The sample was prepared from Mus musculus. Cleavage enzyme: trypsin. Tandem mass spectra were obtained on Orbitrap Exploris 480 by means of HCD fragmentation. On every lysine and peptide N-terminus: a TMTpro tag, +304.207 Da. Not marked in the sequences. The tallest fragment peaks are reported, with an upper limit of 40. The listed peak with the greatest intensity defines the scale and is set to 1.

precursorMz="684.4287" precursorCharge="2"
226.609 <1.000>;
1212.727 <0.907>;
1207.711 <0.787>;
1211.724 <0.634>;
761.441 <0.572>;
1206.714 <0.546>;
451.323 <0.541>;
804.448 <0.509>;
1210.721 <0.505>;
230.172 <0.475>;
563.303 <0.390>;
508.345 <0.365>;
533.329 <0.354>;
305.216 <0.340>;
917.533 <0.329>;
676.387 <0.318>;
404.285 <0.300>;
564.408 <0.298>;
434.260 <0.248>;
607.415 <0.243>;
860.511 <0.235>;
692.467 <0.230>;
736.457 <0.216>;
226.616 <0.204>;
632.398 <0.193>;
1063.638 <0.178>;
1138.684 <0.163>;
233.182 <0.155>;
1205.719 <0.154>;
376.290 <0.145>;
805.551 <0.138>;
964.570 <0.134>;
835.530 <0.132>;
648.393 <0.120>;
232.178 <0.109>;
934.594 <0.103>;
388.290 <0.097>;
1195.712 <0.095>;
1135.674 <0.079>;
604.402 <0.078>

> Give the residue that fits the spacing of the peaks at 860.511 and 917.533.
Taking the difference yields 57.022, in agreement with glycine (G), residue mass 57.021.

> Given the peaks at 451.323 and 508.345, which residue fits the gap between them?
The difference is 57.022, which corresponds to glycine (G), residue mass 57.021.

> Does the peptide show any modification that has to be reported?
Nope.

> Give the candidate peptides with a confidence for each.
VEVEVGK (0.99)

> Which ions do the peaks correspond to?
305.216 = whole tag | 376.290 = a1 | 404.285 = b1 | 451.323 = y1 | 508.345 = y2 | 533.329 = b2 | 604.402 = a3 | 607.415 = y3 | 632.398 = b3 | 736.457 = y4 | 761.441 = b4 | 835.530 = y5 | 860.511 = b5 | 917.533 = b6 | 964.570 = y6

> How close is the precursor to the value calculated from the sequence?
The theoretical value, m/z 684.4231, yields a relative error of +8.1 ppm.

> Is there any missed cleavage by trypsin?
No missed cleavages.